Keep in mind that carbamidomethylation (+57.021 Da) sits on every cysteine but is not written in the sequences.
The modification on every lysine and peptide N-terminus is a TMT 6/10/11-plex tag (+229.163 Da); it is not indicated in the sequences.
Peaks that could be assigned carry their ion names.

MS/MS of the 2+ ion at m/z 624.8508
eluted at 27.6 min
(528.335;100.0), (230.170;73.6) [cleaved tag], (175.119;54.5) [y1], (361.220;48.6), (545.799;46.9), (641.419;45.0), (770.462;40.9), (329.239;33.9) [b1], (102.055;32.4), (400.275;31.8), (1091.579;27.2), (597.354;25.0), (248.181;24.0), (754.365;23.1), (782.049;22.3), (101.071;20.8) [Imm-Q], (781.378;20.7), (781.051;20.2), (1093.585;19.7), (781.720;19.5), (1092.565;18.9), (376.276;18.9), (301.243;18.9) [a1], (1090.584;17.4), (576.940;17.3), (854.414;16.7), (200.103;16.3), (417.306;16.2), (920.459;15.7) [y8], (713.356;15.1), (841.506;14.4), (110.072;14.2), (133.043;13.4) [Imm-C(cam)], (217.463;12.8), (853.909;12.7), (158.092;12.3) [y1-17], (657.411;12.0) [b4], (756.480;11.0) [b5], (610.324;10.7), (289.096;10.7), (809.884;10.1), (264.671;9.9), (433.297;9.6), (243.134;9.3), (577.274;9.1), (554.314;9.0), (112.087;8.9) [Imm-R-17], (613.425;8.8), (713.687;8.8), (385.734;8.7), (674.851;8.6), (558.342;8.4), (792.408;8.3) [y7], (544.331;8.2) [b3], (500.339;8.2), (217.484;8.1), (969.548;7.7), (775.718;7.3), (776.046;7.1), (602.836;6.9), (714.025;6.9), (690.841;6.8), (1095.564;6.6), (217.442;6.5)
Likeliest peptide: VQSIVCTGR (0.90)
Modified residues: only the fixed ones
Theoretical neutral mass: 1247.6859 Da
Mass error: +0.9 ppm
Matched intensity: 24%
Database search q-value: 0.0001
Source protein: Pappalysin 2 (Pappa2, A0A0G2JU68)
Order not shown by the fragments: C6-G8

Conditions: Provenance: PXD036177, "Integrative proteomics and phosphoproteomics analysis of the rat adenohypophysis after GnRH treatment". organism=Rattus norvegicus. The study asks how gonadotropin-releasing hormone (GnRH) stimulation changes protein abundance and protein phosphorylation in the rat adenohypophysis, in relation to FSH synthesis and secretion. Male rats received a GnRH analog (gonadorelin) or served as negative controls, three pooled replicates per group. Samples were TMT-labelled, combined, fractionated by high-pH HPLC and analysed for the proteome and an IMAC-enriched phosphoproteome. The sample: material: adenohypophysis; multiplexed conditions: negative control and GnRH (gonadorelin) treated. The digestion used trypsin. Tandem mass spectra were obtained on Q Exactive HF by means of HCD fragmentation.